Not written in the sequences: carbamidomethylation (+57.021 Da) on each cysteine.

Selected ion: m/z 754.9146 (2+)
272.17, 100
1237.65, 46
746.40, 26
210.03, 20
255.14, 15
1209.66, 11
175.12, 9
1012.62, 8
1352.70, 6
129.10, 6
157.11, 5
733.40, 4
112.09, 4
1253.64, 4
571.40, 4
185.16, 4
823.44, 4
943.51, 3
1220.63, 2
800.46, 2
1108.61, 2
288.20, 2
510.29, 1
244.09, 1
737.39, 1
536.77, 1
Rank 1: RVFYASVLTAEPR
Estimated probability: 99%
PTMs: none | Elemental formula: C69H109N19O19 | Theoretical neutral mass: 1507.8147 Da | Error: -0.0 ppm | Share of listed intensity explained: 82% | Cleavages seen: 7 of 12 | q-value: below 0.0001 | Protein's organism: Caenorhabditis elegans
Marked peaks: 112.09 is immonium R-17, 157.11 is y1-18, 175.12 is y1, 255.14 is y2-17, 272.17 is y2, 510.29 is b9-18^2, 746.40 is parent-17^2, 823.44 is b7, 943.51 is y9, 1108.61 is b10, 1209.66 is a11, 1220.63 is b11-17, 1237.65 is b11, 1253.64 is y11, 1352.70 is y12

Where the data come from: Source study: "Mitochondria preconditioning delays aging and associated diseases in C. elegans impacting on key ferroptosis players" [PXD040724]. The analysed material came from Caenorhabditis elegans. The proteins had been digested by trypsin. Source instrument: Q Exactive.